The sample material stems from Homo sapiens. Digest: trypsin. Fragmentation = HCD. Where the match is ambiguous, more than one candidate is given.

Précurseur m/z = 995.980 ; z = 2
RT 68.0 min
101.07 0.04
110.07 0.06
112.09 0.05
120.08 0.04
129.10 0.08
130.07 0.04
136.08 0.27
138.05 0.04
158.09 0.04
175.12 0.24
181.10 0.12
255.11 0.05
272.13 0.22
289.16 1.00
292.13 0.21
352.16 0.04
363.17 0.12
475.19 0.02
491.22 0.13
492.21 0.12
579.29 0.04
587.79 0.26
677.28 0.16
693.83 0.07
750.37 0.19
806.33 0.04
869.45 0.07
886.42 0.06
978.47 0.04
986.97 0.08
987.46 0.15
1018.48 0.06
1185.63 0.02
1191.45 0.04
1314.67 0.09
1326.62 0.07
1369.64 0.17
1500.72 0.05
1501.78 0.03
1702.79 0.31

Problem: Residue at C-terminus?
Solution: R (arginine).

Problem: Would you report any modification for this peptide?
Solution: No modifications to list.

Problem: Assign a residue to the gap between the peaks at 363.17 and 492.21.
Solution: The step is 129.04; glutamate (E) has residue mass 129.04 and matches it.

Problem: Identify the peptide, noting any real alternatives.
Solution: YQAEIPDRLVEGESDNR (prob. 99%)

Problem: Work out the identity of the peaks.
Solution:
| m/z | ion |
|---|---|
| 289.16 | y2+ |
| 1702.79 | b15+ |
| 136.08 | Y immonium |
| 587.79 | y10++ |
| 175.12 | y1+ |
| 272.13 | y2-NH3+ |
| 292.13 | b2+ |
| 750.37 | y13++ |
| 1369.64 | y12-NH3+ |
| 677.28 | y6+ |
| 987.46 | precursor-NH3++ |
| 491.22 | y4+ |
| 363.17 | b3+ |
| 492.21 | b4+ |
| 1314.67 | b11+ |
| 986.97 | precursor-H2O++ |
| 693.83 | y12++ |
| 1018.48 | y9+ |
| 112.09 | R-NH3 immonium |
| 1500.72 | b13+ |
| 158.09 | y1-NH3+ |
| 101.07 | Q immonium |
| 579.29 | y10-NH3++ |
| 806.33 | y7+ |
| 1185.63 | b10+ |
| 475.19 | b4-NH3+ |

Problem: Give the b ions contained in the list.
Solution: b2, b3, b4, b10, b11, b13 and b15.

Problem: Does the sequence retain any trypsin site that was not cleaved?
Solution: Count: 1. Location: after R8.